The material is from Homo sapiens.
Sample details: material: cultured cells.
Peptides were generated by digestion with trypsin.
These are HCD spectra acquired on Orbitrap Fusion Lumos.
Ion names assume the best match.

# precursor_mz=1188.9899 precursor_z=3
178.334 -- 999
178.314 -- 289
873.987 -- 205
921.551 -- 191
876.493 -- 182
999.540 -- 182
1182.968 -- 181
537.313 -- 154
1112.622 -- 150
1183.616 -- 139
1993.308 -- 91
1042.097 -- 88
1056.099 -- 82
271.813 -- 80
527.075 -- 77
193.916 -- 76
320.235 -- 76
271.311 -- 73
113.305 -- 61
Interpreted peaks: b11++ 873.99; y9 921.55; b13++ 999.54; p-H2O+++ 1182.97; y5 537.31; b15++ 1112.62
Call: [TMT6plex]-VYEGERPLTK[TMT6plex]DNHLLGTFDLTGIPPAPR
P(correct): 0.60
Observed mass: 3563.948 Da